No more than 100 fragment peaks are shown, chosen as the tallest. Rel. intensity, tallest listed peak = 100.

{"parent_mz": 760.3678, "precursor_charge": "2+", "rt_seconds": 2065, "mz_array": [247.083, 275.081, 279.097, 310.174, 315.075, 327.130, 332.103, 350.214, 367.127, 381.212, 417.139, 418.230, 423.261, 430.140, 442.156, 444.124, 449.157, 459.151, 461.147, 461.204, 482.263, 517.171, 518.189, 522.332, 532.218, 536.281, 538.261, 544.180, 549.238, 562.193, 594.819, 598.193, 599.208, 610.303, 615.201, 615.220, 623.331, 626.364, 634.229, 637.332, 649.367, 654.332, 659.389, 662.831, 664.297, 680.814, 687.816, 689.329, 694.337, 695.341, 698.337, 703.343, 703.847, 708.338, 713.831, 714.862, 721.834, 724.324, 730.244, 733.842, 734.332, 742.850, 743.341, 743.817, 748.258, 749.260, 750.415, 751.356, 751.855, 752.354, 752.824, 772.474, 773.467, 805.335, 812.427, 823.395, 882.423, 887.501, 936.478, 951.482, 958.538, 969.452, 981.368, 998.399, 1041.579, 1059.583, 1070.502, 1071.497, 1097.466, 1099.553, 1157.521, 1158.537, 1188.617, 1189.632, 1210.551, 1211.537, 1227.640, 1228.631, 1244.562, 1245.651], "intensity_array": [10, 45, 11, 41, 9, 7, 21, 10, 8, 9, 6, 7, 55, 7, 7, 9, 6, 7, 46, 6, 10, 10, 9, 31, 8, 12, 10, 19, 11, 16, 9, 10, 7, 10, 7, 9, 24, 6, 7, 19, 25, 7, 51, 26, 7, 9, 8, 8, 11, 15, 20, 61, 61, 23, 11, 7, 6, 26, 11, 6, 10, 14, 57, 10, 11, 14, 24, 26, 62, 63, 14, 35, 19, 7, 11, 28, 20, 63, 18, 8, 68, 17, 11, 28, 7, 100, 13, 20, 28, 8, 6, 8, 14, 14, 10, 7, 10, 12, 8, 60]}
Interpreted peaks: 310.17 [y2 +YK]; 423.26 [y3 +I]; 522.33 [y4 +V]; 659.39 [y5 +H]; 772.47 [y6 +L]; 1188.62 [y10]; 594.82 [y10 2+]; 1245.65 [y11 +G]; 623.33 [y11 2+]; 703.34 [y12 2+ +C[+57.0215]]; 275.08 [b2 +NC[+57.0215]]; 332.10 [b3 +G]; 748.26 [b7]; 998.40 [b9 +LH]; 1097.47 [b10 +V]; 549.24 [b10 2+]; 1210.55 [b11 +I]; 1227.64 [y11-H2O]; 1228.63 [y11-NH3]; 694.34 [y12-H2O 2+]; 315.08 [b3-NH3]; 730.24 [b7-H2O]; 981.37 [b9-NH3]; 247.08 [a2]; 751.36 [parent-H2O 2+]; 751.86 [parent-NH3 2+]; 703.85 [y12 2+ iso1]; 752.35 [parent-NH3 2+ iso1]
Matches:
1. NC[+57.0215]GDTAELHVIYK, 99%
Modified residues: carbamidomethylation on C2
Molecular formula: C65H102N18O22S
Calculated mass: 1518.7137 Da
Error: +4.8 ppm
Intensity explained: 42%
Backbone bonds with an ion: 8 of 12
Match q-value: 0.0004
Order not fixed by the main ion series: D4-E7, Y12-K13

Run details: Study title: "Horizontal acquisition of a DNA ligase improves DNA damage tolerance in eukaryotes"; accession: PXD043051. The sample was sourced from Adineta vaga. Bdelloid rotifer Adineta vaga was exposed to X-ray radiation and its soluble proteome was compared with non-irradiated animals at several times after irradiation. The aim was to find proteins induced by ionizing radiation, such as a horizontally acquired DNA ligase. Experimental condition: material: whole animal soluble protein extract. Peptides were produced with trypsin as the protease. Spectra were acquired on timsTOF Pro.